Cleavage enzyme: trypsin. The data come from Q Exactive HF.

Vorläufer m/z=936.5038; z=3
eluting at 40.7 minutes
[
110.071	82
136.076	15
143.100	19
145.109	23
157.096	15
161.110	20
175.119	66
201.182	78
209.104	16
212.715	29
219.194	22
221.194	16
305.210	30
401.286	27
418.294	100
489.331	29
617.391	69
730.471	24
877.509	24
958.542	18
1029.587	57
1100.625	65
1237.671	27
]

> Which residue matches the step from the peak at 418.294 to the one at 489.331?
Delta = 71.037; match: alanine (A) (residue mass 71.037).

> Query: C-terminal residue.
Residue: arginine (R).

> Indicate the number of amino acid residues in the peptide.
It has 23 residues.

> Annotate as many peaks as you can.
110.07 -> imm(H); 175.12 -> y1; 209.10 -> int(HA); 305.21 -> whole tag; 401.29 -> y3; 418.29 -> b1; 489.33 -> b2; 617.39 -> b3; 730.47 -> b4; 877.51 -> b5; 958.54 -> y8; 1029.59 -> y9; 1100.63 -> y10; 1237.67 -> y11

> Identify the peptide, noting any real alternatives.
{"[+304.2054]-IAQIM[+15.9949]GPPDQAQHAAEIISDLLR": 0.99}